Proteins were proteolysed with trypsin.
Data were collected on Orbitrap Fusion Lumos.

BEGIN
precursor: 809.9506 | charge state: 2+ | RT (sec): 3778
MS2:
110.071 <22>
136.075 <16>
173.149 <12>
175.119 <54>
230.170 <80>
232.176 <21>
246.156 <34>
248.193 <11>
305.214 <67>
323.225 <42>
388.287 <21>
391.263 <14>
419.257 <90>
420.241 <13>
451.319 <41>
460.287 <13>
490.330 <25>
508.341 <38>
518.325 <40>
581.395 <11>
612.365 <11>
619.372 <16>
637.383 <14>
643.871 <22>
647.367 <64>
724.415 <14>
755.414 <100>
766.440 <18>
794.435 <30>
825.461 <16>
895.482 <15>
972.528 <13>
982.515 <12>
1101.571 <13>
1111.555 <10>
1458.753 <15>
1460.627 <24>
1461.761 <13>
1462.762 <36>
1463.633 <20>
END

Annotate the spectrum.
  305.21 tag ion
  391.26 a1
  419.26 b1
  451.32 y1
  490.33 a2
  508.34 y2
  518.33 b2
  619.37 a3
  637.38 y3
  647.37 b3
  724.42 y4
  766.44 a4
  794.44 b4
  825.46 y5
  895.48 b5
  972.53 y6
  982.52 b6
  1101.57 y7
  1111.56 b7

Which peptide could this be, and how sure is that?
[TMTpro]-NVEFTSEGK[TMTpro] (confidence 99%)

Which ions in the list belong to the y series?
y1, y2, y3, y4, y5, y6 and y7.

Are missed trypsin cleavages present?
Zero.